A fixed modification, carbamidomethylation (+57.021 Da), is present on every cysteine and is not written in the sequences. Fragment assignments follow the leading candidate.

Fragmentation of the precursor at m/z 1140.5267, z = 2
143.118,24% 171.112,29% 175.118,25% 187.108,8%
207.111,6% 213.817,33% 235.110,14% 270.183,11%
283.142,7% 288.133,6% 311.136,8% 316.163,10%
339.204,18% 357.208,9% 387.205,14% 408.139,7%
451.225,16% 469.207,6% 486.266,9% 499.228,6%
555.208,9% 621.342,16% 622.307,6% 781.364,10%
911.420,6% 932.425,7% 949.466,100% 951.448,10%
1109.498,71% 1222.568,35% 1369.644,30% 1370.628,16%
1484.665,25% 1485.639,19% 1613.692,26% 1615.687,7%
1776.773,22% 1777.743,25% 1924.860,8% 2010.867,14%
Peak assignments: 175.118 -> y1 | 451.225 -> y3 | 621.342 -> y5 | 781.364 -> y6 | 949.466 -> y8 | 1109.498 -> y9 | 1222.568 -> y10 | 1369.644 -> y11 | 1484.665 -> y12 | 1613.692 -> y13 | 1776.773 -> y14 | 2010.867 -> y16 | 171.112 -> b2 | 270.183 -> b3 | 357.208 -> b4 | 911.420 -> b8 | 932.425 -> y8-NH3 | 339.204 -> b4-H2O | 486.266 -> b5-H2O | 143.118 -> a2 | 187.108 -> int VS | 207.111 -> int SF-CO | 235.110 -> int SF | 283.142 -> int FY-CO | 311.136 -> int FY | 408.139 -> int YED | 555.208 -> int FYED
Best match: AVVSFYEDFLCPACGIFER (0.99)
Mods: only the fixed ones; Elemental formula: C104H150N24O30S2; Calculated monoisotopic mass: 2279.0391 Da; Mass error: -0.1 ppm; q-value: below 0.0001; Measured neutral mass: 2279.039 Da; Residues whose order the peaks leave open: A1-V2, P12-A13, G15-I16, F17-E18

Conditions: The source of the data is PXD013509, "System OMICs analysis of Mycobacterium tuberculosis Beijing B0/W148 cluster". The sample is from Mycobacterium tuberculosis. Sample conditions: material: cells; medium: Middlebrook 7H9 with OADC; extract: whole-cell lysate, in-gel trypsin digest. Peptides were produced with trypsin as the protease. Which instrument? Q Exactive.